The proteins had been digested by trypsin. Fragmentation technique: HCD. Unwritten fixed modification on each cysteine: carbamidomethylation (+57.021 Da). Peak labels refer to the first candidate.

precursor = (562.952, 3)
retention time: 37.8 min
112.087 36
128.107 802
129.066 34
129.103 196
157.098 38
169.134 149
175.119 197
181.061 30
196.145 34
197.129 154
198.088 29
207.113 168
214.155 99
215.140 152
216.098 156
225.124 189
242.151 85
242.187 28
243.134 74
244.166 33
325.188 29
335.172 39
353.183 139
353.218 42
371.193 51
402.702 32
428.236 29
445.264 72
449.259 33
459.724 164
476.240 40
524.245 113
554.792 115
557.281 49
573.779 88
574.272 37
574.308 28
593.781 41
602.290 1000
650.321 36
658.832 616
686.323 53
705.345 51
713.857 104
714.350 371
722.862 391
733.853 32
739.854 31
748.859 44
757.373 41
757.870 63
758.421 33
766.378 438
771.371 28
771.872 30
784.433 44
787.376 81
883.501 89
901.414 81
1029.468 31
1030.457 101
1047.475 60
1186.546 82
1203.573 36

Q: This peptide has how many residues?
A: Residue count: 14.

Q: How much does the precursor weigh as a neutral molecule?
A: Take the m/z, subtract 1.00728, multiply what remains by 3, and you get 1685.834 Da.

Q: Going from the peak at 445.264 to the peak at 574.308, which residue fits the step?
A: Spacing 129.044 -> glutamate (E), residue mass 129.043.

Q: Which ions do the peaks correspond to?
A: immonium R-NH3 = 112.087; a1 = 128.107; int(GV-CO) = 129.103; int(GV) = 157.098; y1 = 175.119; int(SQ-H2O) = 198.088; int(QI-CO) = 214.155; a2 = 215.140; int(SQ) = 216.098; b2-H2O = 225.124; int(QI) = 242.151; b2 = 243.134; b3-H2O = 353.183; b3 = 371.193; y6^2 = 402.702; y3-NH3 = 428.236; y3 = 445.264; y7^2 = 459.724; y8^2 = 524.245; p-NH3^3 = 557.281; y9^2 = 573.779; y4 = 574.308; y10-NH3^2 = 593.781; y10^2 = 602.290; y11-NH3^2 = 650.321; y11^2 = 658.832; y5-NH3 = 686.323; y12-H2O^2 = 713.857; y12-NH3^2 = 714.350; y12^2 = 722.862; y13-H2O^2 = 757.373; y13-NH3^2 = 757.870; y13^2 = 766.378; y6-NH3 = 787.376; y7-NH3 = 901.414; y8-H2O = 1029.468; y8-NH3 = 1030.457; y8 = 1047.475; y10-NH3 = 1186.546; y10 = 1203.573

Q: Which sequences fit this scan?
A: {"[+42.0106]-LSQIGVENTEENRR": "99%"}

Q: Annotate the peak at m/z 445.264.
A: At m/z 445.264 the ion is y3, which denotes the last 3 residues (NRR), charge 1+.

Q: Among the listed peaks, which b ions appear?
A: b2 and b3.

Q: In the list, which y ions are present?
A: y1, y3, y4, y6, y7, y8, y9, y10, y11, y12 and y13.

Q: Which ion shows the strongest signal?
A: m/z 602.290, ion y10^2, the last 10 residues (GVENTEENRR), charge 2+.